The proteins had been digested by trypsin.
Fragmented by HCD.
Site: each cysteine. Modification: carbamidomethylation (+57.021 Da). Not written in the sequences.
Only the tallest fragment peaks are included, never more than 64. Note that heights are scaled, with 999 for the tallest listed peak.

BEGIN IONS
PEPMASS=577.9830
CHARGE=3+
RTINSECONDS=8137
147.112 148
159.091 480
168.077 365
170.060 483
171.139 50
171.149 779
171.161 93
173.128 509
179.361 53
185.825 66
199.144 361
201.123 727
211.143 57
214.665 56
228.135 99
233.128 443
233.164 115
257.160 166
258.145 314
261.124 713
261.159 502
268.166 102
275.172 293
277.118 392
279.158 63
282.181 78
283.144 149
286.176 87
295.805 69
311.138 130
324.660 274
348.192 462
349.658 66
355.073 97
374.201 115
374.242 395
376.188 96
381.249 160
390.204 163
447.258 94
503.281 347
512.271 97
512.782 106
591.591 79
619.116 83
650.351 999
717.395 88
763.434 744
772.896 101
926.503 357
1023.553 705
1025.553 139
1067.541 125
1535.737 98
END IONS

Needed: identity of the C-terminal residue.
Lysine, written K.

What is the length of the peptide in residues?
A total of 14 residues.

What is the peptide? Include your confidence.
VVSLFYPYIFEVQK
Posterior probability: 99%

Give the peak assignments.
147.11,y1
171.15,a2
173.13,internal-SL-CO
199.14,b2
201.12,internal-SL
228.14,internal-VQ
233.13,internal-YP-CO
233.16,internal-LF-CO
257.16,y2-H2O
258.15,y2-NH3
261.12,internal-YP
261.16,internal-LF
268.17,b3-H2O
275.17,y2
277.12,internal-FE
283.14,internal-FY-CO
286.18,b3
311.14,internal-FY
348.19,internal-SLF
374.24,y3
376.19,internal-FEV
381.25,b4-H2O
390.20,internal-IFE
447.26,internal-VSLF
503.28,y4
512.27,y8(2+)
650.35,y5
763.43,y6
926.50,y7
1023.55,y8

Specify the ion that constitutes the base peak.
Assignment for m/z 650.351: y5, i.e. the last 5 residues (FEVQK), charge 1+.

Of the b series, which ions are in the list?
b2 and b3.

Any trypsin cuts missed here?
Zero missed sites.